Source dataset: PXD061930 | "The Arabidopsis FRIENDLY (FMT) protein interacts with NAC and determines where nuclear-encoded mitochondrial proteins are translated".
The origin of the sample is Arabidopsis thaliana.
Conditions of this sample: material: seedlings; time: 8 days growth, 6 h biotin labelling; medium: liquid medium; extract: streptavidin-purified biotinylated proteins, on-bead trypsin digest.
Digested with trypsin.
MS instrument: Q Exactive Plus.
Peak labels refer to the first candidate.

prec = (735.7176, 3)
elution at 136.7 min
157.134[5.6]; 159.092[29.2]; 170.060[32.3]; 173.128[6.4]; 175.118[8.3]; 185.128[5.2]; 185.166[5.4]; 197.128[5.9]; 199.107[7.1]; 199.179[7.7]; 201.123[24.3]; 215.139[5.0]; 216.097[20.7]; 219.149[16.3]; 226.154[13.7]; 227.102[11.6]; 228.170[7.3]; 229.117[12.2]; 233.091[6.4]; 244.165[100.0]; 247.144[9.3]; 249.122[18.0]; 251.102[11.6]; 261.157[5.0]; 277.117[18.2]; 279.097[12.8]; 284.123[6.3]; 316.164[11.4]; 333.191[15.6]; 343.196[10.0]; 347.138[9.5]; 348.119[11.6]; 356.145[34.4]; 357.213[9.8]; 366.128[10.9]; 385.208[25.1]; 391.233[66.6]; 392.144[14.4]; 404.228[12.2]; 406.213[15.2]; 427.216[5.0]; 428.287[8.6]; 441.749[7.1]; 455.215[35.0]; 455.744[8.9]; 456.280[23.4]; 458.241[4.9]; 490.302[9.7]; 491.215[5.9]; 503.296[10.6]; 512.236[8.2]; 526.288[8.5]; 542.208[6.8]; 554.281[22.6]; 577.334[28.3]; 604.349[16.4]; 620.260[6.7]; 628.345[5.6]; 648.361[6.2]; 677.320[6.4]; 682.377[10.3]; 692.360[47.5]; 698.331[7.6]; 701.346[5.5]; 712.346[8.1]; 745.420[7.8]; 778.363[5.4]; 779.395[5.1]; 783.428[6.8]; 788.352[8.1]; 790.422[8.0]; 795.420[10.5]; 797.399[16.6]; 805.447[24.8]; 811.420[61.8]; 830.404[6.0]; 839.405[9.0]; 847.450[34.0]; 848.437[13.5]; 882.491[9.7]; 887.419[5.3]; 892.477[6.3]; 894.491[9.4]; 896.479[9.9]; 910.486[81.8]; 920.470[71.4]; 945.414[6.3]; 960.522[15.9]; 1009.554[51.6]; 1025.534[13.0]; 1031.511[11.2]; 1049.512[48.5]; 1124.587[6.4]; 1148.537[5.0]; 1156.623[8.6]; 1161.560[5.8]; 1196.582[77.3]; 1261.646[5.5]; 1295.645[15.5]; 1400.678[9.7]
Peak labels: 244.165 -> y_2 +PK, 391.233 -> y_3 +F, 490.302 -> y_4 +V, 577.334 -> y_5 +S, 692.360 -> y_6 +D, 805.447 -> y_7 +L, 920.470 -> y_8 +D, 1049.512 -> y_9 +E, 1196.582 -> y_10 +F, 1295.645 -> y_11 +V, 228.170 -> b_2 +VK, 343.196 -> b_3 +D, 456.280 -> b_4 +I, 682.377 -> b_6 +PE, 811.420 -> b_7 +E, 406.213 -> b_7++, 910.486 -> b_8 +V, 455.744 -> b_8++, 1009.554 -> b_9 +V, 1156.623 -> b_10 +F, 226.154 -> y_2-H2O, 1031.511 -> y_9-H2O, 892.477 -> b_8-H2O, 428.287 -> a_4, 783.428 -> a_7, 882.491 -> a_8, 199.107 -> int. PE-CO, 201.123 -> int. DI-CO, 219.149 -> int. VF-CO, 227.102 -> int. PE, 229.117 -> int. DI, 247.144 -> int. VF, 249.122 -> int. FE-CO, 277.117 -> int. FE, 356.145 -> int. PEE, 357.213 -> int. KDI, 392.144 -> int. FED, 455.215 -> int. DIPE, 491.215 -> int. VFED, 554.281 -> int. PEEVV, 701.346 -> int. PEEVVF
Proposed peptides:
1) VKDIPEEVVFEDLDSVFPK (99%)
Mods: none; Theoretical neutral mass: 2204.1253 Da; Mass error: +2.6 ppm; Bonds covered: 15 of 18; Stretches of unproven order: V1-K2, P5-E6, P18-K19